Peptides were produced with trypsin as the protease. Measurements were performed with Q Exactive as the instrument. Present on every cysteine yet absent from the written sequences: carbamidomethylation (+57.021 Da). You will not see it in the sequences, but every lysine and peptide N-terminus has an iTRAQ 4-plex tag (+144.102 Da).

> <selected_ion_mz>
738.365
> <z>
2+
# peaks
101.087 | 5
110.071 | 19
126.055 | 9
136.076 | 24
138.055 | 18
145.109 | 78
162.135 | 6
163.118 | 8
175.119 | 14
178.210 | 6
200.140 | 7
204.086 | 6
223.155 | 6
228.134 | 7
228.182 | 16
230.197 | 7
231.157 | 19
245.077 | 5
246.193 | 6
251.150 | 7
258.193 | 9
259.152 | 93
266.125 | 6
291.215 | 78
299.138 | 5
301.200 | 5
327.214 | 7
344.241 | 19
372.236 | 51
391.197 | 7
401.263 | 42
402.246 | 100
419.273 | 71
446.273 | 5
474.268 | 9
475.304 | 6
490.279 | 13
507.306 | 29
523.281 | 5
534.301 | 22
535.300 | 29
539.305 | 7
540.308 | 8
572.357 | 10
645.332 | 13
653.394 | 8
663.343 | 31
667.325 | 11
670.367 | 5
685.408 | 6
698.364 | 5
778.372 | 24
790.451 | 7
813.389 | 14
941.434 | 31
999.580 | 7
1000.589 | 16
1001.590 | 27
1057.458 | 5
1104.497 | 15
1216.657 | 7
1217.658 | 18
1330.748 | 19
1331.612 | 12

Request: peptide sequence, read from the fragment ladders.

The precursor's neutral mass is 1474.715 Da, given m/z 738.365 and charge 2+.

The y series goes from the C-terminus, and its starting value is water plus a proton (19.018):
y1 291.215: +272.197 = K(+144.10)
y2 419.273: +128.058 = Q
y3 534.301: +115.028 = D
y4 663.343: +129.042 = E
y5 778.372: +115.029 = D
y6 941.434: +163.062 = Y
y7 1104.497: +163.063 = Y
How far from the last y ion to MH+? 371.23 = possibly A + R, or L/I + N, or Q + V, after taking off the terminal +144.10 (order not shown)

The b series is read from the N-terminus and starts from a proton (1.007):
b1 259.152: +258.145 = N with the terminal +144.10
b2 372.236: +113.084 = L/I
b3 535.300: +163.064 = Y
b4 698.364: +163.064 = Y
b5 813.389: +115.025 = D
b7 1057.458: +244.069 = possibly D + E, or M(+15.99) + P (order not shown)
Gap between the last b ion and the whole peptide (MH+, less water): 400.25 = possibly K(+144.10) + Q (order not shown)

The peptide assignment is NLYYDEDQK, for which the calculated mass is 1474.718 Da. Telling L from I takes more than these masses.

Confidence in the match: 99%
Peak annotations: 136.076 is imm Y, 145.109 is intact tag, 231.157 is a1, 245.077 is int. DE, 259.152 is b1, 291.215 is y1, 344.241 is a2, 372.236 is b2, 401.263 is y2-H2O, 402.246 is y2-NH3, 419.273 is y2, 507.306 is a3, 534.301 is y3, 535.300 is b3, 645.332 is y4-H2O, 663.343 is y4, 670.367 is a4, 698.364 is b4, 778.372 is y5, 813.389 is b5, 941.434 is y6, 1057.458 is b7, 1104.497 is y7